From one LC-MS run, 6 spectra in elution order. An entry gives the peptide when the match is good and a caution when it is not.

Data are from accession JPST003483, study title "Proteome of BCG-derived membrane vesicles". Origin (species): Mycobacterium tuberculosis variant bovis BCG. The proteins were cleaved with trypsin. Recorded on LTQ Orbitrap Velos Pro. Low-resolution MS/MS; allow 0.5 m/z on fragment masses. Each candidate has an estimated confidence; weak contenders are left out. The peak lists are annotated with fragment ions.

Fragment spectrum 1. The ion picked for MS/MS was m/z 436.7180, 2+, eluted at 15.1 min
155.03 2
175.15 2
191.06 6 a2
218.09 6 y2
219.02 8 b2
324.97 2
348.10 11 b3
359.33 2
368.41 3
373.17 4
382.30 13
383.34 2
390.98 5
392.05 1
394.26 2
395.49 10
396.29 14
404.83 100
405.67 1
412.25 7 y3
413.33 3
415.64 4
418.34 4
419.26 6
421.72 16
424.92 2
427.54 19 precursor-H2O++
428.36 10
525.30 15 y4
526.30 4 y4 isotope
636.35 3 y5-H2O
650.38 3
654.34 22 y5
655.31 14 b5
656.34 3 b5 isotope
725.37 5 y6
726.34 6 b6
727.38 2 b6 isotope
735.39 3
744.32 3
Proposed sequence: M(ox)AELH(cam)AK
Assignment confidence: 0.90
Error: -0.8 ppm
Measured neutral mass: 871.421 Da

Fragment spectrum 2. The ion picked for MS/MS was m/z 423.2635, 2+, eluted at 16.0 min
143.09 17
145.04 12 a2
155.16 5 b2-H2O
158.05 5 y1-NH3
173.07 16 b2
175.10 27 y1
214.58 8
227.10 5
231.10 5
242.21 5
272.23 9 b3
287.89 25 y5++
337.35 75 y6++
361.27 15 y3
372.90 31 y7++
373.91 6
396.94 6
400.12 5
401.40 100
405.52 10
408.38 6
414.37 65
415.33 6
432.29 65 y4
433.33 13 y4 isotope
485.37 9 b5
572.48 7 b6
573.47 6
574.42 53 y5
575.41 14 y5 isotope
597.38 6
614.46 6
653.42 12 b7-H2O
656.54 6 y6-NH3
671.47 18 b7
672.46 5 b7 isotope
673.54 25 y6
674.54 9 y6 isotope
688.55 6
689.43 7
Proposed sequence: TAVK(me)ASVR
Assignment confidence: 0.90
Error: -0.7 ppm
Protein: DNA-binding protein HupB (hupB, P9WMK7)
Measured neutral mass: 844.512 Da

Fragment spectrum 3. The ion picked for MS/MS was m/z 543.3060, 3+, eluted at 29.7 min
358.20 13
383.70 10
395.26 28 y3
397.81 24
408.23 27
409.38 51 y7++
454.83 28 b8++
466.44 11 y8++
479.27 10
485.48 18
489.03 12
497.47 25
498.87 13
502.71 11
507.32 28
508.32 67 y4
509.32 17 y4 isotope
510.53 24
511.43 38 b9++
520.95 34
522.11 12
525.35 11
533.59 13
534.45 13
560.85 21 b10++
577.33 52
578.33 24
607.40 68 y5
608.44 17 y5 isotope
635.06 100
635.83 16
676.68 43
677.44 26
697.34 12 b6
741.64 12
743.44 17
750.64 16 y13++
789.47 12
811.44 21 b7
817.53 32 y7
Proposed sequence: (cam)-AM(ox)KPPVNPLVIGYR
Assignment confidence: 0.75
Other contenders: AM(ox)K(cam)PPVNPLVIGYR 0.05
These differ only in where the modification sits.
Protein: Galactofuranosyltransferase GlfT2 (glfT2, O53585)
Measured neutral mass: 1626.896 Da

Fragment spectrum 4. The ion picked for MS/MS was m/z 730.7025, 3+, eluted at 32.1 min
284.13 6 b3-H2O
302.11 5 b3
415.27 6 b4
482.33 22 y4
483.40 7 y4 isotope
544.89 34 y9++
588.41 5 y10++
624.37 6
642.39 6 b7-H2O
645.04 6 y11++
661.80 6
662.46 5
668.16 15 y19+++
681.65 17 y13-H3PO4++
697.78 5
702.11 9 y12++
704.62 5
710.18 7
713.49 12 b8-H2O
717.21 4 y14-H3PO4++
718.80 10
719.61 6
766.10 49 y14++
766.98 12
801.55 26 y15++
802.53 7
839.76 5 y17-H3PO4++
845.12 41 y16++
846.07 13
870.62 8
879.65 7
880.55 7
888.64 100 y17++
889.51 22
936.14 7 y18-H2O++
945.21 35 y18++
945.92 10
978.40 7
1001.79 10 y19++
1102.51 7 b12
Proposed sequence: TSLLSSAAGNLSGPRT(ph)DPLPR
Assignment confidence: 0.90
Error: +0.7 ppm
Protein: Serine/threonine-protein kinase PknB (pknB, P9WI81)
Measured neutral mass: 2189.086 Da

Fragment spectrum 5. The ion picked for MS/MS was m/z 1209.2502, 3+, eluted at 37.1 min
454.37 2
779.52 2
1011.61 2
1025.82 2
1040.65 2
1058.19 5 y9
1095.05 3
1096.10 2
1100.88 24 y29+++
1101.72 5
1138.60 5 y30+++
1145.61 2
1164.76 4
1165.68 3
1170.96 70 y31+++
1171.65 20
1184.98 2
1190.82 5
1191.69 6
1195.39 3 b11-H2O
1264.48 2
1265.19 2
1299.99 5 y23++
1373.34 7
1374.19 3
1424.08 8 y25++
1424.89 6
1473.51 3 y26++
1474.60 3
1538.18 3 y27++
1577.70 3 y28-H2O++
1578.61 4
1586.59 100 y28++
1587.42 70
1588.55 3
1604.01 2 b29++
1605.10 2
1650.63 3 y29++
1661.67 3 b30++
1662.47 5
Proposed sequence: DPLKPEVTFADYQ(deam)VTSTEETVESQVNAARDER
Assignment confidence: 0.40
Other contenders: DPLKPEVTFADYQVTSTEETVESQVN(deam)AARDER 0.35; DPLKPEVTFADYQVTSTEETVESQ(deam)VNAARDER 0.10
Measured neutral mass: 3624.729 Da

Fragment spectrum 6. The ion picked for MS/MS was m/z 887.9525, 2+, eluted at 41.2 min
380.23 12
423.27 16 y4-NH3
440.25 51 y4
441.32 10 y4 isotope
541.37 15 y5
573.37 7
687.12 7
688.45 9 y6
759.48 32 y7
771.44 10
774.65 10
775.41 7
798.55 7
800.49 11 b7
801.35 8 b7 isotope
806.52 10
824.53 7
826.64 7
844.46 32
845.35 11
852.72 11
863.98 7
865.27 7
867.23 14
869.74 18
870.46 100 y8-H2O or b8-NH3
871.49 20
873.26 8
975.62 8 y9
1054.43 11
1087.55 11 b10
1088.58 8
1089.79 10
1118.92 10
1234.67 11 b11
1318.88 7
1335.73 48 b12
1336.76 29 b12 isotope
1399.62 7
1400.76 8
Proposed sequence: DPDVLFLSEAFTPPAR
Assignment confidence: 0.90
Error: -1.9 ppm
Protein: Alpha-1,4-glucan:maltose-1-phosphate maltosyltransferase (glgE, P9WQ17)
Measured neutral mass: 1773.890 Da